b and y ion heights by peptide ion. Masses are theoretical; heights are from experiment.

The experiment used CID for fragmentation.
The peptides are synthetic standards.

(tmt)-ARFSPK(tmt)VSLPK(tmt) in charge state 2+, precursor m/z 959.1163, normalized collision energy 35
301.207[30] = b1
376.276[200] = y1
457.308[70] = b2
473.328[1000] = y2
573.363[120] = b6^2
586.413[100] = y3
604.377[40] = b3
613.915[20] = y7^2
622.898[300] = b7^2
657.431[200] = y8^2
666.414[300] = b8^2
673.445[350] = y4
691.409[100] = b4
722.956[460] = b9^2
730.966[90] = y9^2
771.482[150] = b10^2
772.513[140] = y5
788.462[40] = b5
809.016[60] = y10^2
1129.771[30] = y6
1145.719[110] = b6
1226.824[230] = y7
1244.788[430] = b7
1313.856[130] = y8
1331.820[150] = b8
1444.904[810] = b9
1460.924[110] = y9
1541.957[30] = b10
1617.025[20] = y10

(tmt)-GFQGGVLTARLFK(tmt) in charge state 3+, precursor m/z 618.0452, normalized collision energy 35
188.642[30] = y1^2
287.192[110] = b1
376.276[500] = y1
396.768[40] = y4^2
432.287[130] = y5^2
434.260[150] = b2
482.811[100] = y6^2
523.344[860] = y2
539.353[70] = y7^2
562.319[260] = b3
619.340[20] = b4
636.428[780] = y3
645.908[400] = y10^2
665.396[90] = b11^2
676.362[410] = b5
709.938[290] = y11^2
738.930[290] = b12^2
775.430[1000] = b6
783.472[190] = y12^2
792.529[30] = y4
863.566[70] = y5
888.514[320] = b7
964.614[40] = y6
989.562[90] = b8
1060.599[80] = b9
1077.698[110] = y7
1233.788[10] = y9
1290.810[30] = y10

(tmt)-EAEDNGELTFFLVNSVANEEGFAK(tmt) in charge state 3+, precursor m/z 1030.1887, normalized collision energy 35
359.213[62] = b1
376.276[629] = y1
430.250[49] = b2
447.313[568] = y2
547.788[12] = y8^2
559.292[49] = b3
594.381[321] = y3
597.322[25] = y9^2
640.838[25] = y10^2
651.403[926] = y4
674.319[62] = b4
697.859[49] = y11^2
747.393[25] = y12^2
780.445[642] = y5
788.362[111] = b5
803.936[12] = y13^2
845.384[49] = b6
877.470[25] = y14^2
909.488[272] = y6
951.004[25] = y15^2
974.426[333] = b7
1023.531[49] = y7
1058.070[25] = y17^2
1087.510[358] = b8
1094.568[1000] = y8
1122.591[25] = y18^2
1151.102[49] = y19^2
1188.558[309] = b9
1193.636[185] = y9
1265.637[12] = y21^2
1280.668[185] = y10
1335.627[580] = b10
1394.711[173] = y11
1482.695[358] = b11
1493.780[37] = y12
1595.779[272] = b12
1694.848[383] = b13
1753.932[12] = y14
1808.890[74] = b14
1895.922[25] = b15
1901.001[25] = y15
1994.991[62] = b16

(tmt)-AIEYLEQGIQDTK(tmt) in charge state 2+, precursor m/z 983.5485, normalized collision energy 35
301.207[130] = b1
376.276[190] = y1
414.291[200] = b2
477.323[1000] = y2
543.334[540] = b3
574.311[30] = y8^2
592.350[190] = y3
706.397[600] = b4
720.409[350] = y4
776.906[20] = y11^2
819.481[510] = b5
833.493[130] = y5
890.514[600] = y6
948.524[630] = b6
1018.573[220] = y7
1076.583[450] = b7
1133.604[280] = b8
1147.616[420] = y8
1246.688[330] = b9
1260.700[340] = y9
1374.747[170] = b10
1423.763[320] = y10
1489.774[580] = b11
1552.806[200] = y11
1590.821[80] = b12
1665.890[90] = y12

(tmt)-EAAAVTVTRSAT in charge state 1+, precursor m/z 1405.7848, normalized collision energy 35
430.250[70] = b2
501.287[150] = b3
535.283[10] = y5
572.324[320] = b4
634.352[20] = y6
671.393[380] = b5
735.400[30] = y7
772.440[260] = b6
834.468[20] = y8
871.509[170] = b7
905.505[40] = y9
972.556[140] = b8
976.542[50] = y10
1047.579[1000] = y11
1128.657[270] = b9
1215.689[140] = b10
1286.727[290] = b11

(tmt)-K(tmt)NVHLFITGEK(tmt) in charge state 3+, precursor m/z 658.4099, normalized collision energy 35
351.239[30] = b2^2
376.276[140] = y1
400.773[110] = b3^2
469.303[500] = b4^2
505.318[60] = y2
525.845[500] = b5^2
562.340[270] = y3
587.428[70] = b1
599.379[1000] = b6^2
636.879[150] = y9^2
663.387[140] = y4
693.901[20] = y10^2
701.471[40] = b2
706.445[150] = b8^2
734.956[60] = b9^2
776.472[240] = y5
799.477[160] = b10^2
800.539[70] = b3
923.540[310] = y6
937.598[40] = b4
1036.624[100] = y7
1173.683[20] = y8

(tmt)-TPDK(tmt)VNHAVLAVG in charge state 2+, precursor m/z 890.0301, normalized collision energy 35
331.218[20] = b1
543.298[120] = b3
557.337[90] = b6^2
625.867[180] = b7^2
661.385[430] = b8^2
666.393[10] = y7
710.919[700] = b9^2
724.925[10] = y12^2
767.461[580] = b10^2
802.980[1000] = b11^2
852.514[910] = b12^2
900.555[10] = b4
999.624[30] = b5
1113.667[40] = b6
1236.763[70] = y10
1250.726[10] = b7
1448.842[30] = y12

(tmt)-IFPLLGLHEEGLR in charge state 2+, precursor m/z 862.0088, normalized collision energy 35
343.254[650] = b1
345.224[170] = y3
455.741[20] = y8^2
474.267[160] = y4
490.323[560] = b2
512.283[20] = y9^2
560.858[30] = b8^2
587.375[60] = b3
603.310[90] = y5
625.379[110] = b9^2
689.900[80] = b10^2
690.885[150] = y12^2
700.460[200] = b4
718.411[200] = b11^2
740.369[180] = y6
774.953[20] = b12^2
813.544[280] = b5
853.453[560] = y7
870.565[80] = b6
910.474[480] = y8
983.649[140] = b7
1023.558[150] = y9
1120.708[80] = b8
1136.642[80] = y10
1233.695[1000] = y11
1249.751[220] = b9
1378.793[120] = b10
1380.763[830] = y12
1435.815[20] = b11
1548.899[80] = b12